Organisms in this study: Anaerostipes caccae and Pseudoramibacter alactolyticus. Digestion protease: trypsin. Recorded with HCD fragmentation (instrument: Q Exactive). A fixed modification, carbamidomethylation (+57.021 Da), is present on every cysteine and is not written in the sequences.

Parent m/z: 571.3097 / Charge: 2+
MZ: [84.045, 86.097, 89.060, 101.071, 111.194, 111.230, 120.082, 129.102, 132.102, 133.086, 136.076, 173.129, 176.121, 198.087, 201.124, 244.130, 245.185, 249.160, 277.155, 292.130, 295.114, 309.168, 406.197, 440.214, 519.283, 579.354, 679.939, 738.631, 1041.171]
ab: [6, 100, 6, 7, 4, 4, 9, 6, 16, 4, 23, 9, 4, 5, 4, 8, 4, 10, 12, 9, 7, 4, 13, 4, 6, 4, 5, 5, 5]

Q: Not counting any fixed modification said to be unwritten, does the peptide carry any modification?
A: No reportable modification.

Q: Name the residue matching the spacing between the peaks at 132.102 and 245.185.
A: Here the gap is 113.083, a match for leucine or isoleucine (L/I) with its residue mass of 113.084.

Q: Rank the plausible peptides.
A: YLELYQSIL
Assignment confidence: confident

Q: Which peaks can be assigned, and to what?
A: immonium E-H2O (84.045), immonium L/I (86.097), immonium Q (101.071), y1 (132.102), immonium Y (136.076), int. SI-CO (173.129), int. SI (201.124), y2 (245.185), a2 (249.160), b2 (277.155), int. YQ (292.130), b3 (406.197), b4 (519.283)

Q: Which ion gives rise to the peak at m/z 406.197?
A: m/z 406.197, ion b3, the first 3 residues (YLE), charge 1+.

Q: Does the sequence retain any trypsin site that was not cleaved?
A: No missed cleavages.

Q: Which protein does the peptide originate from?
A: Glycogen synthase (glgA, B0M9V8, Anaerostipes caccae), residues 475 to 483.

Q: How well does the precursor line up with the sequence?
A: m/z calculated: 571.3106. Resulting error: -1.6 ppm.